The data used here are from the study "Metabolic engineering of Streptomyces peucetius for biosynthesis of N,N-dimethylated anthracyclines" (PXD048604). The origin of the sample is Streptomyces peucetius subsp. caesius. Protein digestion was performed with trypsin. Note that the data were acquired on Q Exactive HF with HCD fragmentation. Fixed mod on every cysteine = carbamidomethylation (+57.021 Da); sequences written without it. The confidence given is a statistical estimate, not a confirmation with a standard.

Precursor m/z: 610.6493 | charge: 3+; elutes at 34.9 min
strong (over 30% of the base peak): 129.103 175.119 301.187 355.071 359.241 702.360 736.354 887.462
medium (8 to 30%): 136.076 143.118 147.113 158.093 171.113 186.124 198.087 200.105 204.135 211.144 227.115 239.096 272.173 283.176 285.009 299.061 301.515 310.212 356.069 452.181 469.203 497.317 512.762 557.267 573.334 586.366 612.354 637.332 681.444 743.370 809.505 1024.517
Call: SRTPDRLCAEAVDLAR
Probability correct: 90%
Lower-ranked matches: none in contention
Calculated monoisotopic mass: 1828.9214 Da; Error: +2.6 ppm; Matched intensity: 28%; Bonds covered: 5 of 15; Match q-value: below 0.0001; Protein's organism: Streptomyces peucetius; Precursor neutral mass: 1828.926 Da; Residues the ladder does not order: S1-T3, P4-D5, R6-A11, V12-D13, L14-A15
Fragment assignments: 158.093 = y1-NH3; 175.119 = y1; 227.115 = b2-NH3; 359.241 = y3; 557.267 = b5; 573.334 = y5; 637.332 = y11++; 736.354 = b13++; 743.370 = y13++